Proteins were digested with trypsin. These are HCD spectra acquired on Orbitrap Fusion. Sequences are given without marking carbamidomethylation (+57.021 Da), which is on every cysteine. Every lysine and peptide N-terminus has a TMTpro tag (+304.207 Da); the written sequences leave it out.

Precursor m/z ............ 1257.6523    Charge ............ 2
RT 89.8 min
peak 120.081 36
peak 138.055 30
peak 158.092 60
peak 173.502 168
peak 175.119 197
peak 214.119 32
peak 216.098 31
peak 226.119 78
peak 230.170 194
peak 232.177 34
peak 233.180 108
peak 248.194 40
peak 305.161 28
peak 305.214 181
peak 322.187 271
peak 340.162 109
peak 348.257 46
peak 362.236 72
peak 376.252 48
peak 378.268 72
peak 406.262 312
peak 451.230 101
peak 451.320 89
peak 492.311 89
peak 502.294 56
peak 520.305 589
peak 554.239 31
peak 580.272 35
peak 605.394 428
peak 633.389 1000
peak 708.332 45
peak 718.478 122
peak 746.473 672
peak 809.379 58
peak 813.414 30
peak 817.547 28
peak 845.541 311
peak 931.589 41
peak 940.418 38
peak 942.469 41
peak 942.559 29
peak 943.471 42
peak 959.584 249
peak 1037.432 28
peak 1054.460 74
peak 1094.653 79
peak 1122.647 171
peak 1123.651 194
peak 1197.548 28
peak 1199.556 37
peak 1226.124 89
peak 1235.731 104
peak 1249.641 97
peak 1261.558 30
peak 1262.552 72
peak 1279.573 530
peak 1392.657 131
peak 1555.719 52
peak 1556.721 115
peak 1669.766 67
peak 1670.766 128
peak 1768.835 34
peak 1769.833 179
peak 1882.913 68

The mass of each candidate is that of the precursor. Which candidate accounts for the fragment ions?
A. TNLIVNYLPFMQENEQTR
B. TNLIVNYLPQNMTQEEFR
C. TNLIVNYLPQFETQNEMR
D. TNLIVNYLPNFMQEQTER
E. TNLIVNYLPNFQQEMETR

The answer is B.

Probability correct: 0.99
Labelled peaks: y1 (175.119) | y2 (322.187) | y3 (451.230) | y4 (580.272) | y5 (708.332) | y6 (809.379) | y7 (940.418) | y8 (1054.460) | y10 (1279.573) | y11 (1392.657) | y12 (1555.719) | y13 (1669.766) | y14 (1768.835) | b1 (406.262) | b2 (520.305) | b3 (633.389) | b4 (746.473) | b5 (845.541) | b6 (959.584) | b7 (1122.647) | b8 (1235.731) | y1-NH3 (158.092) | y2-NH3 (305.161) | y8-NH3 (1037.432) | y10-H2O (1261.558) | y10-NH3 (1262.552) | b2-H2O (502.294) | b6-NH3 (942.559) | a1 (378.268) | a2 (492.311) | a3 (605.394) | a4 (718.478) | a5 (817.547) | a6 (931.589) | a7 (1094.653) | int(VN) (214.119) | int(PQ) (226.119) | int(PQN) (340.162) | Imm-F (120.081) | tag ion (305.214) | b7 isotope (1123.651) | y13 isotope (1670.766)